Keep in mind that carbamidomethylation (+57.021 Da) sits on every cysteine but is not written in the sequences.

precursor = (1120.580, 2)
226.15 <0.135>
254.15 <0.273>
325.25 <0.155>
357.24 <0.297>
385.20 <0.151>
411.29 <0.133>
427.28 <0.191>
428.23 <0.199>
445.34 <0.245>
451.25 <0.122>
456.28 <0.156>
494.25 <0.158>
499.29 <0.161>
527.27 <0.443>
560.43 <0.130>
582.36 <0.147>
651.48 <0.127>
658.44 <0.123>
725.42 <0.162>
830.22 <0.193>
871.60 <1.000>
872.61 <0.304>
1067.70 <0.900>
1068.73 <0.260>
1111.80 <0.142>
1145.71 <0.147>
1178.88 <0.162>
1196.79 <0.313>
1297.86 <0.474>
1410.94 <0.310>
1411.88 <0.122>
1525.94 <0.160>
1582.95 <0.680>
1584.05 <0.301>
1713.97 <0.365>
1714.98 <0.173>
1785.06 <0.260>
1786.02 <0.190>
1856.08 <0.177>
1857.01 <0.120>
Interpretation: GPVMAAMGDLTEPVPTLDLGKK - good
Matched intensity: 85%
Cleavages seen: 13 of 21
Source protein: Myozenin-3 (MYOZ3, Q8TDC0)
Measured neutral mass: 2239.145 Da
Order taken from the database: G1-V3, P13-V14, P15-L17, L19-K22
Fragment ions: {"445.34": "y4", "560.43": "y5 +D", "871.60": "y8 +PTL", "1067.70": "y10 +PV", "1196.79": "y11 +E", "1297.86": "y12 +T", "1410.94": "y13 +L", "1525.94": "y14 +D", "1582.95": "y15 +G", "1713.97": "y16 +M", "1785.06": "y17 +A", "1856.08": "y18 +A", "254.15": "b3 +GPV", "385.20": "b4 +M", "456.28": "b5 +A", "527.27": "b6 +A", "658.44": "b7 +M", "427.28": "y4-H2O", "226.15": "a3", "357.24": "a4", "428.23": "a5", "499.29": "a6", "1111.80": "prec-H2O++", "872.61": "y8 13C", "1068.73": "y10 13C", "1411.88": "y13 13C", "1584.05": "y15 13C", "1714.98": "y16 13C", "1786.02": "y17 13C", "1857.01": "y18 13C"}

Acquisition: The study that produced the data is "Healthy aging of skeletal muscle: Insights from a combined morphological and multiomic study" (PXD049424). The origin of the sample is Homo sapiens. Conditions of this sample: material: skeletal muscle biopsy; clinical group: healthy (no neuromuscular disorder); extract: whole tissue protein lysate, tryptic digest. Proteins were digested with trypsin. Which instrument and fragmentation? Orbitrap Fusion Lumos and HCD. Low-resolution MS/MS; allow 0.5 m/z on fragment masses.